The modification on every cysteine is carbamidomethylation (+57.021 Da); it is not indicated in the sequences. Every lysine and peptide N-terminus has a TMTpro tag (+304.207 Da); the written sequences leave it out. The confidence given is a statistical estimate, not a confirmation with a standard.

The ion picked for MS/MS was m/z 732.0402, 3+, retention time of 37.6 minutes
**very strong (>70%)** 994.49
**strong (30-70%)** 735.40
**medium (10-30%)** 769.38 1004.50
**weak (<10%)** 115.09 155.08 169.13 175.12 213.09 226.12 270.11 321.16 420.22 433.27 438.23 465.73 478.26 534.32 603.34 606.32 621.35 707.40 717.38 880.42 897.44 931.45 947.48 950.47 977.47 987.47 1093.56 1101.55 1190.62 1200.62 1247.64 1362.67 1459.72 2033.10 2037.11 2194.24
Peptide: QTSNPN[+0.9840]GPVPQYQTTTR - 0.99
PTMs: deamidation on N6 | Calculated monoisotopic mass: 2193.0987 Da | Error: +0.0 ppm | Matched intensity: 87% | Taxon: Rattus norvegicus | Observed mass: 2193.099 Da | Residues whose order the peaks leave open: none
Peak assignments: y8 at 994.49 | b4 at 735.40 | b7 at 1004.50 | y6 at 769.38 | b6 at 947.48 | y11 at 1247.64 | y7 at 897.44 | b1 at 433.27 | y10 at 1190.62 | b3 at 621.35 | y8-NH3 at 977.47 | int. PN[+0.9840]G at 270.11 | int. PQ at 226.12 | b2 at 534.32 | b4-H2O at 717.38 | a4 at 707.40 | int. PN[+0.9840] at 213.09 | b3-H2O at 603.34 | b7-NH3 at 987.47 | int. GP at 155.08 | y5 at 606.32 | y4 at 478.26 | y9 at 1093.56 | y7-NH3 at 880.42 | b8 at 1101.55 | y13 at 1459.72 | b9 at 1200.62 | y1 at 175.12 | y12 at 1362.67

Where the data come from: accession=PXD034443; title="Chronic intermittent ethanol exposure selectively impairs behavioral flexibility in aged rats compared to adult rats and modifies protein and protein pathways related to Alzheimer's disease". Source species: Rattus norvegicus. Sample details: material: hippocampus; time: aged (70 weeks old at start); tmt mix: ethanol gavage and water gavage rats; fraction: 15. The sample was digested using trypsin. The mass spectrometer used for acquisition was Q Exactive HF.